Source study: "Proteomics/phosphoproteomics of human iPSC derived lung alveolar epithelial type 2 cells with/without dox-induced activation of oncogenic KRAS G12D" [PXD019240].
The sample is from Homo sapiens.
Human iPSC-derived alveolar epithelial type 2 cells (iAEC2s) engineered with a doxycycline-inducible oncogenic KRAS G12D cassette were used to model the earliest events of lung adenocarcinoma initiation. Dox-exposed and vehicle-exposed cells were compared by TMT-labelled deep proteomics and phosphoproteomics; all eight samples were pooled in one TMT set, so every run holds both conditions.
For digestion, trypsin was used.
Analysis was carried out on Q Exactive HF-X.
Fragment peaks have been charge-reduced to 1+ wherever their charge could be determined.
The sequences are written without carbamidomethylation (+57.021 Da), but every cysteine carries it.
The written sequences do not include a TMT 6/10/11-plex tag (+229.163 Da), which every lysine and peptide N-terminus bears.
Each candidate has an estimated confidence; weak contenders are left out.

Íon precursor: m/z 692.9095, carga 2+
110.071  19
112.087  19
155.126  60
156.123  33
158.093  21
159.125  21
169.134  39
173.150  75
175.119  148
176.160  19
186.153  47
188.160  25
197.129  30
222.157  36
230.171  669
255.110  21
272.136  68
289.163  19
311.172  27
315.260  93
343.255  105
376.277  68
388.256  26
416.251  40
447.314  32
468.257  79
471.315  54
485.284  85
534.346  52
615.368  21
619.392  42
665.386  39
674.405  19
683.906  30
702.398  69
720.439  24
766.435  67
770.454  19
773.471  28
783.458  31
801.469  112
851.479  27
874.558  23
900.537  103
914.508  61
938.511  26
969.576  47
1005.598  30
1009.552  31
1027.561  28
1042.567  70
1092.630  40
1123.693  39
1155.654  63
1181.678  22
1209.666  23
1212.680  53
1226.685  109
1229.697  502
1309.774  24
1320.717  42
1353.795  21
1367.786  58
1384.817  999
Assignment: LQGSSVVPVNR (0.99)
Theoretical neutral mass: 1383.8037 Da | Precursor mass error: +0.5 ppm | Share of listed intensity explained: 59% | Cleavages seen: 8 of 10 | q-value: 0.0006 | Protein match: 8-oxo-dGDP phosphatase NUDT18 (NUDT18, Q6ZVK8) | Protein positions: 313-323 | Organism: Homo sapiens
Marked peaks: imm. R-NH3 = 112.09; y1-NH3+ = 158.09; y1+ = 175.12; whole tag = 230.17; y2-NH3+ = 272.14; y2+ = 289.16; internal PVN = 311.17; a1+ = 315.26; b1+ = 343.26; y4-NH3+ = 468.26; b2+ = 471.32; y4+ = 485.28; b4+ = 615.37; a5+ = 674.41; parent-H2O++ = 683.91; b5+ = 702.40; y7+ = 770.45; a6+ = 773.47; b6-H2O+ = 783.46; b6+ = 801.47; b7+ = 900.54; y9+ = 914.51; y10+ = 1042.57; parent+ = 1384.82